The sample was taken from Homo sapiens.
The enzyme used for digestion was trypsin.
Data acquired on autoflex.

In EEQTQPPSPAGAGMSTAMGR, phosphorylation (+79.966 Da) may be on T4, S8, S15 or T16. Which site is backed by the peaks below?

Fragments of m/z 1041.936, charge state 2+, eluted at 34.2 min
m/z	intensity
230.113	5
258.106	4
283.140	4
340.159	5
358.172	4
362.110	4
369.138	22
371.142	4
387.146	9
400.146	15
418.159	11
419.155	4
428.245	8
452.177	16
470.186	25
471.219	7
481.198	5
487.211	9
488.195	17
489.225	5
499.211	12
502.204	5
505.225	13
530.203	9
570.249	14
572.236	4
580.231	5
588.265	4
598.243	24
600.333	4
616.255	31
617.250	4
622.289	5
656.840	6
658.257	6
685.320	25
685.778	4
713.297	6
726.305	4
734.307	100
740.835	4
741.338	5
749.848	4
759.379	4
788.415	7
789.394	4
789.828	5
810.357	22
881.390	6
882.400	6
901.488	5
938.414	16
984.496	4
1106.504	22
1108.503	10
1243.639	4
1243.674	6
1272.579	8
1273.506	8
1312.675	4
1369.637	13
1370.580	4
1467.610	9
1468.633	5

Looking at b4 at 488.195, b5 at 616.255 and y15++ at 734.307, the match is with S8, not with T4. The assignment to S8 agrees with y11++ at 505.225, y10 at 938.414 and y12 at 1106.504, while the assignment to S15 does not. S8 fits y11++ at 505.225, y10 at 938.414 and y12 at 1106.504; the alternative, T16, fails to. The site is S8: EEQTQPPS(ph)PAGAGMSTAMGR.

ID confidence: almost certain, 99%
Assignments: 230.113 -> internal QT; 258.106 -> internal EQ; 340.159 -> internal QTQ-H2O; 358.172 -> internal QTQ; 362.110 -> internal PPS(ph); 369.138 -> b3-H2O; 387.146 -> b3; 470.186 -> b4-H2O; 487.211 -> internal EQTQ; 488.195 -> b4; 505.225 -> y11++; 588.265 -> y13-H3PO4++; 598.243 -> b5-H2O; 616.255 -> b5; 622.289 -> y6; 685.320 -> y15-H3PO4++; 685.778 -> y14++; 713.297 -> b6; 734.307 -> y15++; 789.828 -> y16-NH3++; 810.357 -> b7; 881.390 -> y9; 882.400 -> y9 13C; 938.414 -> y10; 1106.504 -> y12; 1272.579 -> y14-H3PO4; 1273.506 -> b12; 1369.637 -> y15-H3PO4; 1370.580 -> y14; 1467.610 -> y15